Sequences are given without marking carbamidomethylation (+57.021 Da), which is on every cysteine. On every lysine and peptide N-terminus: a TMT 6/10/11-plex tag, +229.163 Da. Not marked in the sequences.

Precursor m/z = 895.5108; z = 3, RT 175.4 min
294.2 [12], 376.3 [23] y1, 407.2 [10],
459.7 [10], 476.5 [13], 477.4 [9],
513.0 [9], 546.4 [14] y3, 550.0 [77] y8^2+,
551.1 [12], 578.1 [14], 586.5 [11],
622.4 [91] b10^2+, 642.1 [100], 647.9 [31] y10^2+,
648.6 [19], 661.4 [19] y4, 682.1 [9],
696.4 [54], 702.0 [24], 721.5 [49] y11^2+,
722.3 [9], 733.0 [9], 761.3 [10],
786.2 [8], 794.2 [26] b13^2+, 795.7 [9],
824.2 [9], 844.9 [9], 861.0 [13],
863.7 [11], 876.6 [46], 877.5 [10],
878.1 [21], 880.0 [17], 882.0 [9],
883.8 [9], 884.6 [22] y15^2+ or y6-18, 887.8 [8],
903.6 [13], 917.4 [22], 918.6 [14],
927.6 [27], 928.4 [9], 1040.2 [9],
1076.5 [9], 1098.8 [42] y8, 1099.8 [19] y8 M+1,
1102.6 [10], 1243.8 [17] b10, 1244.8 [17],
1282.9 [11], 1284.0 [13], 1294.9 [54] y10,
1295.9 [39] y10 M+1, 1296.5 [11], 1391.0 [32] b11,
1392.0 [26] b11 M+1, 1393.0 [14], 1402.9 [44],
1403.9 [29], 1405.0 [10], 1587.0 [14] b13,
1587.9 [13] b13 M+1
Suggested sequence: VWLSAMPSAAFPVPVLQN(deam)GIK, probability 80%

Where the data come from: Species sampled: Paratrimastix pyriformis. The protease here was trypsin. MS2 spectra: CID, acquired on Orbitrap Fusion. Low-resolution MS/MS; allow 0.5 m/z on fragment masses.